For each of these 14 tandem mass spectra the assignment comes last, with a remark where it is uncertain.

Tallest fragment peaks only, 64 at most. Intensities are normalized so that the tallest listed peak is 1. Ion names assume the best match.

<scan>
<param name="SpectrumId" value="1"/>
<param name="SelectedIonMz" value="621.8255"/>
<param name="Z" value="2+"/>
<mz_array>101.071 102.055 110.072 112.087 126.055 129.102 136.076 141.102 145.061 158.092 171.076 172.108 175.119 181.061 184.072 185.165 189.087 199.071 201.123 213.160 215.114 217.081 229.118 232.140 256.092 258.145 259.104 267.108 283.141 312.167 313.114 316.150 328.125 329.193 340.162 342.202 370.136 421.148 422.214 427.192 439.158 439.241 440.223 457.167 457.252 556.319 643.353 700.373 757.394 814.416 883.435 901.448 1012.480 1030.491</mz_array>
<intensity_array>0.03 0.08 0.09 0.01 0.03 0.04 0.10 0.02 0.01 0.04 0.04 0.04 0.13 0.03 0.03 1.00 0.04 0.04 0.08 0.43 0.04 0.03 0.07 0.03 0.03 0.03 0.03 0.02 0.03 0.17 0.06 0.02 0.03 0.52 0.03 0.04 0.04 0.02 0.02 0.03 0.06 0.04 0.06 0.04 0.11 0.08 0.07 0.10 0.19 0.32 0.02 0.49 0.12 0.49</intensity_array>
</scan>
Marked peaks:
mz,ion
185.165,a2
329.193,y3
1030.491,y11
901.448,y10
213.160,b2
814.416,y9
757.394,y8
312.167,y3-NH3
175.119,y1
1012.480,y11-H2O
457.252,y4
700.373,y7
556.319,y5
102.055,immonium E
201.123,int VE-CO
229.118,int VE
643.353,y6
440.223,y4-NH3
199.071,int ES-H2O
189.087,int ES-CO
439.241,y4-H2O
158.092,y1-NH3
342.202,b3
215.114,y2-NH3
217.081,int ES
259.104,int SGGG
232.140,y2
283.141,int QPG
101.071,immonium Q
883.435,y10-H2O
316.150,int VES
145.061,int SG
112.087,immonium R-NH3
Proposed peptides:
1) LVESGGGSVQPGR (likely, 75%)

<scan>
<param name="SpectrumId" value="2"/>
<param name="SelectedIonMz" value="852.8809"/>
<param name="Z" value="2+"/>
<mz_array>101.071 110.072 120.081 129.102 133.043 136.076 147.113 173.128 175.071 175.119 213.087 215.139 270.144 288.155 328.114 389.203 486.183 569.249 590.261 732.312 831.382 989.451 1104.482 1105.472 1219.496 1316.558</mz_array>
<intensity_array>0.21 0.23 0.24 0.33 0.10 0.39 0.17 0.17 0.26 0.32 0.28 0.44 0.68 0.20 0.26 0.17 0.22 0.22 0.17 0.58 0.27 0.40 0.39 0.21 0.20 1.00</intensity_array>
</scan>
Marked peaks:
mz,ion
1316.558,y11
270.144,b3-H2O
732.312,y5
215.139,int LT
989.451,y8
136.076,immonium Y
1104.482,y9
175.119,y1
213.087,int PD
831.382,y6
328.114,int PDD
175.071,b2
569.249,y4
486.183,int PDDSA
288.155,b3
1219.496,y10
389.203,b4
133.043,immonium C(cam)
Proposed peptides:
1) SSLTPDDSAVYYC[Carbamidomethyl]AR (confident, 99%)
Modified residues: carbamidomethylation on C13; Molecular formula: C72H109N19O27S; Precursor error: +0.7 ppm; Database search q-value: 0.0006; Cleavage: one end was not made by the enzyme

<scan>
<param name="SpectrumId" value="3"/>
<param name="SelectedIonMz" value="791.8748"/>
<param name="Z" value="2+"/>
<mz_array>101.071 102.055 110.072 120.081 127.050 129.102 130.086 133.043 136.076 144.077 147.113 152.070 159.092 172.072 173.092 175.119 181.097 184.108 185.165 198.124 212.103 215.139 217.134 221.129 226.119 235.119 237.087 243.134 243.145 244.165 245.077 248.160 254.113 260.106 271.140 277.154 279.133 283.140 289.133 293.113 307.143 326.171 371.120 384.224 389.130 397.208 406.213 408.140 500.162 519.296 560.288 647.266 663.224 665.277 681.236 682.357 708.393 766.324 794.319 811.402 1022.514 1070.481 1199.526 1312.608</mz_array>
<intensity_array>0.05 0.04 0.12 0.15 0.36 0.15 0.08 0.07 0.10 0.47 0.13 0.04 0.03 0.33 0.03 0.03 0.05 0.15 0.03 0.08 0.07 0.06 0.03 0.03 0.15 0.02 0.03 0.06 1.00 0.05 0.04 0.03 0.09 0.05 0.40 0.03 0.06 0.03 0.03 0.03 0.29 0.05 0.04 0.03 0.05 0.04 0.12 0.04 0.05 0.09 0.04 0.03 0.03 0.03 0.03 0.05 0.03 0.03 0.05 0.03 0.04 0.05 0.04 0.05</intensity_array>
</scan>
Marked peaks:
mz,ion
243.145,a2
144.077,a1
271.140,b2
172.072,b1
307.143,y2
129.102,y1-H2O
147.113,y1
406.213,y3
136.076,immonium Y
519.296,y4
254.113,b2-NH3
130.086,y1-NH3
133.043,immonium C(cam)
215.139,int LE-CO
243.134,int LE
260.106,int VC[Carbamidomethyl]
1070.481,y9
389.130,int EGSD
682.357,y5
1312.608,y11
1199.526,y10
408.140,int DEY
102.055,immonium E
245.077,int DE
384.224,b3
289.133,y2-H2O
811.402,y6
277.154,int YL
293.113,int EY
Proposed peptides:
1) [Carbamidomethyl]-NVLEGSDEYLVC[Carbamidomethyl]K (probable, 85%)
Modified residues: carbamidomethylation on the N-terminus and carbamidomethylation on C12; Molecular formula: C67H107N17O25S; Precursor error: +0.4 ppm; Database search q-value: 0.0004

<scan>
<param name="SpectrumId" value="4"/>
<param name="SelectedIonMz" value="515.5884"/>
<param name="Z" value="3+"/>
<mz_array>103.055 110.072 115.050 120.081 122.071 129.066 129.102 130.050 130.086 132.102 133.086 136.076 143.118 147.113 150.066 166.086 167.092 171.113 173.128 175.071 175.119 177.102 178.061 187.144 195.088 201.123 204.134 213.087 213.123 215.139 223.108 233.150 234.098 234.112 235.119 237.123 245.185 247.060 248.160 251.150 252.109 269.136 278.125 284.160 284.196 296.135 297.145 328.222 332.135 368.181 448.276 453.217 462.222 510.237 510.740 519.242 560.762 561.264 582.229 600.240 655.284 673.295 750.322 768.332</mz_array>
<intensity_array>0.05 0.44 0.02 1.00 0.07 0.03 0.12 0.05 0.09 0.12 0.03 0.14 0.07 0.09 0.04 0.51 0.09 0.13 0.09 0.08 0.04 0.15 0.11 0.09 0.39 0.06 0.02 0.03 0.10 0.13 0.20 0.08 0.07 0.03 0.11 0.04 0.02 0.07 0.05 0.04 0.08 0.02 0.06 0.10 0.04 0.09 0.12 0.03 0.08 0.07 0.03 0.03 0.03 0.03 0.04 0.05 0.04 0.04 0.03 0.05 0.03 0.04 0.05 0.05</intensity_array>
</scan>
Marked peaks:
mz,ion
120.081,immonium F
166.086,y1
110.072,immonium H
195.088,b2
223.108,y2
136.076,immonium Y
215.139,int TI
167.092,a2
187.144,int TI-CO
296.135,b3
252.109,int HN
278.125,b3-H2O
519.242,b9++
251.150,int IH
561.264,b10-H2O++ M+1
673.295,b6
560.762,b10-H2O++
655.284,b6-H2O
453.217,b8-H2O++
510.237,b9-H2O++
129.066,int AG
462.222,b8++
Proposed peptides:
1) GHTYVDIHNTIAGF (confident, 99%)
Modified residues: none; Molecular formula: C70H101N19O21; Precursor error: +0.9 ppm; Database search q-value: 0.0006; Cleavage: one end was not made by the enzyme

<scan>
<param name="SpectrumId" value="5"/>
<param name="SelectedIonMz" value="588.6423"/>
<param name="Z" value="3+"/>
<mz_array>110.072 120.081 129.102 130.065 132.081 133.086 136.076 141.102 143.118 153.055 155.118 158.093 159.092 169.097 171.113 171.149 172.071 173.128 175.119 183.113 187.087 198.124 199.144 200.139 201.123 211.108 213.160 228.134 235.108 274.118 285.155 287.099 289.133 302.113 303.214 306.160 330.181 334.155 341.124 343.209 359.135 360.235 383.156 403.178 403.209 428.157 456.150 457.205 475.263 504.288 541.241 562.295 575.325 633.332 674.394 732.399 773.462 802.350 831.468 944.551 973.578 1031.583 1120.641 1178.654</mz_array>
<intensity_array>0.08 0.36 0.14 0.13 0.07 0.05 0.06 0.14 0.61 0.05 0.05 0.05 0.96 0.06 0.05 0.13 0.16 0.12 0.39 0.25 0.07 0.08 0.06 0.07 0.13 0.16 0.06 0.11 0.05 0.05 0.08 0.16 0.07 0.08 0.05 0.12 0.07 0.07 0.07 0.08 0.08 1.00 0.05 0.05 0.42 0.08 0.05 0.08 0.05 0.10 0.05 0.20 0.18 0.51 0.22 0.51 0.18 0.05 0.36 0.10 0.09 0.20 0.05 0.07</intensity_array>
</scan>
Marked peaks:
mz,ion
360.235,y2
159.092,immonium W
143.118,int VA-CO
732.399,y6
633.332,y5
175.119,y1
120.081,immonium F
831.468,y7
183.113,int SI-H2O
1031.583,y9
562.295,y4
172.071,int NG
287.099,int NGD
211.108,b2-NH3
201.123,int SI
171.149,int VV-CO
306.160,int WF-CO
173.128,int SI-CO
228.134,b2
944.551,y8
359.135,int GDW
285.155,b3
343.209,y2-NH3
302.113,int DW
334.155,int WF
200.139,a2
1178.654,y10
199.144,int VV
213.160,int IV
158.093,y1-NH3
383.156,b4-NH3
475.263,y3
235.108,int FS
171.113,int VA
802.350,b7-H2O
274.118,int DW-CO
Proposed peptides:
1) LNGDWFSIVVASDK[Carbamidomethyl]R (likely, 75%)

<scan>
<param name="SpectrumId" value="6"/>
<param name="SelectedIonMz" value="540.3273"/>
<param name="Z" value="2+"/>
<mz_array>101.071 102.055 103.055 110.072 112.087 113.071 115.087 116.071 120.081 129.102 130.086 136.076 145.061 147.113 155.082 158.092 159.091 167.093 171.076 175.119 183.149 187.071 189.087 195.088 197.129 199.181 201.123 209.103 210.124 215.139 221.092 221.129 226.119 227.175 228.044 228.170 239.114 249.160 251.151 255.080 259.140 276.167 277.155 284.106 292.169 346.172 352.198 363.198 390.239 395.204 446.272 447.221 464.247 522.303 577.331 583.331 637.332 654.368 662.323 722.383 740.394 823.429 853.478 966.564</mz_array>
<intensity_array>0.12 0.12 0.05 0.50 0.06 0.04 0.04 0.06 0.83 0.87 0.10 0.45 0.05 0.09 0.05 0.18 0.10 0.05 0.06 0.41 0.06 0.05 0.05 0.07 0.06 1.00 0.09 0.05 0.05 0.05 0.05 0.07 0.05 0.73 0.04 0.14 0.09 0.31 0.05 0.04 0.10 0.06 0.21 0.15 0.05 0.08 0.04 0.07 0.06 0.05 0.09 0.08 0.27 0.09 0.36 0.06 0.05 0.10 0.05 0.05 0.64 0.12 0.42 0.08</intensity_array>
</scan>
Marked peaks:
mz,ion
199.181,a2
227.175,b2
740.394,y6
136.076,immonium Y
853.478,y7
175.119,y1
577.331,y5
249.160,int IY-CO
464.247,y4
277.155,int IY
158.092,y1-NH3
259.140,y2-NH3
346.172,y3-NH3
966.564,y8
447.221,y4-NH3
363.198,y3
197.129,int LT-H2O
171.076,int TS-H2O
112.087,immonium R-NH3
390.239,int LIY
276.167,y2
215.139,int LT
722.383,y6-H2O
189.087,int TS
Proposed peptides:
1) LLIYLTSTR (likely, 75%)

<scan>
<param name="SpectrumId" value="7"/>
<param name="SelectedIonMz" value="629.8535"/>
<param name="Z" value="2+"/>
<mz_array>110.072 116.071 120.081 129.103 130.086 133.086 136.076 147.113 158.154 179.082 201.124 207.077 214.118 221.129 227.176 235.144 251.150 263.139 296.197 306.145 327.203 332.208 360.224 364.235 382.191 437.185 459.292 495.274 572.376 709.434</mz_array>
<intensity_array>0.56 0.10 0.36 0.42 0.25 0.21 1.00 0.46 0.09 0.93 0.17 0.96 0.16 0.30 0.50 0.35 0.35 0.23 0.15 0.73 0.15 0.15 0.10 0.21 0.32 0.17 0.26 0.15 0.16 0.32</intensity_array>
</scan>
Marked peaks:
mz,ion
136.076,immonium Y
207.077,b1
179.082,a1
306.145,b2
110.072,immonium H
147.113,y1
129.103,y1-H2O
251.150,int IH
382.191,int MIH
709.434,y6
459.292,y4
130.086,y1-NH3
364.235,int IHL
437.185,b3
572.376,y5
214.118,int VN
495.274,int MIHL
327.203,int LVN
360.224,y3
Proposed peptides:
1) [Carbamyl]-YVMIHLVNVK (probable, 90%)
Modified residues: carbamylation on the N-terminus; Molecular formula: C58H95N15O14S; Precursor error: +1.7 ppm; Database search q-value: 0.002

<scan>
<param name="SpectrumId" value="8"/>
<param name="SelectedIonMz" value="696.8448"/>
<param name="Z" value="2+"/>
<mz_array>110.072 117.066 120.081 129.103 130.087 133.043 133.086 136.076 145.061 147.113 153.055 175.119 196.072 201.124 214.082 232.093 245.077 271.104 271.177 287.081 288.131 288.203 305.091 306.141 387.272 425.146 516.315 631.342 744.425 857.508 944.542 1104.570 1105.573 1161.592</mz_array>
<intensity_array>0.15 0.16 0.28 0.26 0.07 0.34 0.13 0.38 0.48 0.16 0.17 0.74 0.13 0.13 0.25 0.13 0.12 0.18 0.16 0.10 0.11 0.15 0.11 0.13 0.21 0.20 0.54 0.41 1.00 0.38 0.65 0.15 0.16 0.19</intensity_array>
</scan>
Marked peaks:
mz,ion
744.425,y6
175.119,y1
944.542,y8
516.315,y4
145.061,b2
631.342,y5
857.508,y7
133.043,immonium C(cam)
214.082,b3-H2O
387.272,y3
1161.592,y10
271.104,b4-H2O
117.066,a2
1105.573,y9 M+1
271.177,y2-NH3
288.203,y2
1104.570,y9
201.124,int SI
232.093,b3
245.077,int DE
305.091,int SGC[Carbamidomethyl]
287.081,int SGC[Carbamidomethyl]-H2O
Proposed peptides:
1) SGSGC[Carbamidomethyl]SILDEVIR (confident, 99%)
Modified residues: carbamidomethylation on C5; Molecular formula: C56H97N17O22S; Precursor error: +2.6 ppm; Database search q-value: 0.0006; Cleavage: one end was not made by the enzyme

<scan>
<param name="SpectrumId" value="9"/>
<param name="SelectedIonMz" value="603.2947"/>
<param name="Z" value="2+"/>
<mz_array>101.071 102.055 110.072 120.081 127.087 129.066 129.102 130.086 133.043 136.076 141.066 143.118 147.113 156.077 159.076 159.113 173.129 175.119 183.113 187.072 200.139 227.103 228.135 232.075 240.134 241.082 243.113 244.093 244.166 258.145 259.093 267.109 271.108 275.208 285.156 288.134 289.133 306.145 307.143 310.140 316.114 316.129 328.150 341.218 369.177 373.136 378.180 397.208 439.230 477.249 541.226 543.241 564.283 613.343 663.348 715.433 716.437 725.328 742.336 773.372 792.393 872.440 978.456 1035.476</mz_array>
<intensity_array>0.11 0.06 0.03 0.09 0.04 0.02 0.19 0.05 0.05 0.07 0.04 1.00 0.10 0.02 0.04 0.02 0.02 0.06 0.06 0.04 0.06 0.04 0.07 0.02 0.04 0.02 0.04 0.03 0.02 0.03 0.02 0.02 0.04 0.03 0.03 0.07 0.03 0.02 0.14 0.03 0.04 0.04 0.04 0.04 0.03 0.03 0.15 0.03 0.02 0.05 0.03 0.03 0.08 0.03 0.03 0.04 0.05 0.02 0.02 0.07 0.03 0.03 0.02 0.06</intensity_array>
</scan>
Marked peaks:
mz,ion
143.118,a1
129.102,y1-H2O
378.180,y3
307.143,y2
147.113,y1
564.283,y5
228.135,b2
1035.476,y10
102.055,immonium E
200.139,a2
133.043,immonium C(cam)
477.249,y4
130.086,y1-NH3
316.114,int GEE
159.076,int GE-CO
187.072,int GE
240.134,int SVA-H2O
663.348,y6
373.136,int GGEE
543.241,b5
244.093,int GGE
792.393,y7
289.133,y2-H2O
285.156,b3
258.145,int SVA
259.093,int EE
978.456,y9
232.075,int AC[Carbamidomethyl]
241.082,int EE-H2O
Proposed peptides:
1) [Carbamidomethyl]-LGGEEVSVAC[Carbamidomethyl]K (probable, 85%)
Modified residues: carbamidomethylation on the N-terminus and carbamidomethylation on C10; Molecular formula: C49H84N14O19S; Precursor error: -0.8 ppm; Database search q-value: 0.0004

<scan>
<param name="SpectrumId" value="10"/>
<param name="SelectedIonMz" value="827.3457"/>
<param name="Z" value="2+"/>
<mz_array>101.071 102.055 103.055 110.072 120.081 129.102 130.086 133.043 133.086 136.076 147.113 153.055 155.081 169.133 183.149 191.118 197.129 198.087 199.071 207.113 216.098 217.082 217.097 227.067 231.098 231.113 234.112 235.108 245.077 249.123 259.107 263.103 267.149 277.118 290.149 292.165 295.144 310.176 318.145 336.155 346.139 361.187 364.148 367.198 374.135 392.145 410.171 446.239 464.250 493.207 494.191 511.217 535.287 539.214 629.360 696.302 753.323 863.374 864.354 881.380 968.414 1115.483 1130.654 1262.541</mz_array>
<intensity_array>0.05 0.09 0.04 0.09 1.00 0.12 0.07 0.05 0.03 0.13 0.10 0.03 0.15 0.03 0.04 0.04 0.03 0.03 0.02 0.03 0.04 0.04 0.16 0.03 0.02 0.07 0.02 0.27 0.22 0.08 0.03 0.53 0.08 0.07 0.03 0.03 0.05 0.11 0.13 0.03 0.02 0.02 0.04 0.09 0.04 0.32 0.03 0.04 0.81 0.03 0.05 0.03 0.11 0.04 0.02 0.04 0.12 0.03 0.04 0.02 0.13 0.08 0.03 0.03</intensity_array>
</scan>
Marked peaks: -
Proposed peptides: no peptide assigned

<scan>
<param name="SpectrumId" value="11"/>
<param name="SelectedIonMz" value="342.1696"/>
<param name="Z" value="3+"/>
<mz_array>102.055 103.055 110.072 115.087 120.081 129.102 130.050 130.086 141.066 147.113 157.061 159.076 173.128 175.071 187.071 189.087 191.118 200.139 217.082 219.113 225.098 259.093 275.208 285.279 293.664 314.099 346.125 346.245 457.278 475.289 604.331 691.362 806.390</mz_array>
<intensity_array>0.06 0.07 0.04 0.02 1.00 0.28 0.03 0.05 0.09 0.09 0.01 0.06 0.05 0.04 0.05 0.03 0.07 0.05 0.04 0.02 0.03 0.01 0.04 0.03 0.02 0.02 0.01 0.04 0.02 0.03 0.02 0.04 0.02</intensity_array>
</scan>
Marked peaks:
mz,ion
120.081,immonium F
129.102,y1-H2O
147.113,y1
191.118,a2
159.076,int AD-CO
102.055,immonium E
130.086,y1-NH3
187.071,int AD
200.139,int AK
346.245,y3
217.082,int SE
275.208,y2
691.362,y6
475.289,y4
189.087,int SE-CO
806.390,y7
604.331,y5
219.113,b2
457.278,y4-H2O
293.664,y5-H2O++
346.125,int SEE
259.093,int EE
Proposed peptides:
1) FADSEEAKK (confident, 99%)
Modified residues: none; Molecular formula: C44H69N11O17; Precursor error: -0.3 ppm; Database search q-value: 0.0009; Cleavage: one end was not made by the enzyme

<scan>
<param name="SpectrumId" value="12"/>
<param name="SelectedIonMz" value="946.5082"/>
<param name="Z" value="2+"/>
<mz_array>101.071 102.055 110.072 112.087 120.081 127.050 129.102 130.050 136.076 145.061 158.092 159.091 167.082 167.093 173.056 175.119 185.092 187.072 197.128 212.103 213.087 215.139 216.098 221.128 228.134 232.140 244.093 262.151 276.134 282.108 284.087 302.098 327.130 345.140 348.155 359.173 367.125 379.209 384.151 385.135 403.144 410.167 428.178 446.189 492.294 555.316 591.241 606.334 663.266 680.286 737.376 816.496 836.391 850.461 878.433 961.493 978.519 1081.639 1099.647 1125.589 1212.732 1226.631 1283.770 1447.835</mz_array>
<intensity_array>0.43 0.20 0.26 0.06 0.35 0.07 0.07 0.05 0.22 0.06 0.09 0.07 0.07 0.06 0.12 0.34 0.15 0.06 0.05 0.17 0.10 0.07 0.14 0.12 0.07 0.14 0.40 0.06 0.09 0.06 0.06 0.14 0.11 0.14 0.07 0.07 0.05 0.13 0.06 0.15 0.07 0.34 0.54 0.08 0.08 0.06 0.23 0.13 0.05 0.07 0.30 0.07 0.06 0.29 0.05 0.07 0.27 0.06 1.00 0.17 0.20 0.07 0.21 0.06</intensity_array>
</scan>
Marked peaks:
mz,ion
1099.647,y11
428.178,b4-H2O
101.071,a1
244.093,b2
175.119,y1
591.241,b5-H2O
136.076,immonium Y
1283.770,y13
1212.732,y12
185.092,int PS
345.140,b3
216.098,a2
327.130,b3-H2O
158.092,y1-NH3
446.189,b4
680.286,b6
167.082,int PS-H2O
816.496,y8
555.316,int PSVSAL
112.087,immonium R-NH3
1081.639,y11-H2O
Proposed peptides:
1) [Carbamidomethyl]-ADTTYALPSVSALVSALR (unlikely, 35%)

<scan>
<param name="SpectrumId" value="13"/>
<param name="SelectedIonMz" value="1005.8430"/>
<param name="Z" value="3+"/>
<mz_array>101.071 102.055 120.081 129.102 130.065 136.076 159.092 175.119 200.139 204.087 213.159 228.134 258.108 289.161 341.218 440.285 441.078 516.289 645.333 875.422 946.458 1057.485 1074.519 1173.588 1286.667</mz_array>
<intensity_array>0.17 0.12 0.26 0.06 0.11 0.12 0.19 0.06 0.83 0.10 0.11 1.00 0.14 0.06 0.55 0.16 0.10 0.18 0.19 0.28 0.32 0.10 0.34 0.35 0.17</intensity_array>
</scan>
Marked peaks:
mz,ion
228.134,b2
200.139,a2
341.218,b3
1173.588,b11
1074.519,y9
946.458,y8
875.422,y7
120.081,immonium F
645.333,y5
159.092,immonium W
516.289,y4
1286.667,y11
101.071,immonium Q
440.285,b4
258.108,int EQ
102.055,immonium E
213.159,int IV
1057.485,y9-NH3
175.119,y1
289.161,y2
Proposed peptides:
1) NIIVFSGEANQWEQLLVQATEENLNR (probable, 90%)
Modified residues: none; Molecular formula: C132H207N37O44; Precursor error: -0.9 ppm; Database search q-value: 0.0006; Cleavage: one end was not made by the enzyme

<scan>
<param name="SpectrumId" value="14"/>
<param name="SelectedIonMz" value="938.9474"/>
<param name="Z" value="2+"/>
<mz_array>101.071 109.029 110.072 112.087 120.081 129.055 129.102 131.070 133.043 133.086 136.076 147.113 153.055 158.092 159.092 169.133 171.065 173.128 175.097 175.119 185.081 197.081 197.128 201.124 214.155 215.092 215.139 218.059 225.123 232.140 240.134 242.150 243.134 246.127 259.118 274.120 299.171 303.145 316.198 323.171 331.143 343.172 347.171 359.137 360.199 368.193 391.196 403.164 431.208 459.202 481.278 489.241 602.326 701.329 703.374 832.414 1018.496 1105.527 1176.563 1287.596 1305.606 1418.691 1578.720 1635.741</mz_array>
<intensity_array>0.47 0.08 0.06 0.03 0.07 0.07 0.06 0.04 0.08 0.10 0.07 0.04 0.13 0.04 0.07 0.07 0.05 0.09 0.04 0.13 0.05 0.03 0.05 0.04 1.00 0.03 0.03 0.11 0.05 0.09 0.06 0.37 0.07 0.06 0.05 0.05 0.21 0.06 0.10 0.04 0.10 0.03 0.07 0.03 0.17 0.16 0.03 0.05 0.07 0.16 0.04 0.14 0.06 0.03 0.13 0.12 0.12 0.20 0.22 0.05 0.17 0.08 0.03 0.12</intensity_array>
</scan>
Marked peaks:
mz,ion
214.155,a2
101.071,a1
242.150,b2
1176.563,y10
299.171,b3
1105.527,y9
1305.606,y11
360.199,y3
459.202,b4
489.241,y4
703.374,y6
175.119,y1
1635.741,y14
832.414,y7
1018.496,y8
218.059,int GC[Carbamidomethyl]
331.143,int LGC[Carbamidomethyl]
232.140,y2
133.043,immonium C(cam)
1418.691,y12
243.134,int LE
431.208,a4
159.092,immonium W
602.326,y5
246.127,int C[Carbamidomethyl]L-CO
403.164,int C[Carbamidomethyl]LE
274.120,int C[Carbamidomethyl]L
197.128,int TI-H2O
225.123,int LE-H2O
1287.596,y11-H2O
158.092,y1-NH3
343.172,y3-NH3
112.087,immonium R-NH3
701.329,b6
215.139,int TI
1578.720,y13
Proposed peptides:
1) [Carbamidomethyl]-ALGC[Carbamidomethyl]LEASWETIEQGR (likely, 70%)

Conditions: The analysed material came from Rattus norvegicus. The digestion used trypsin.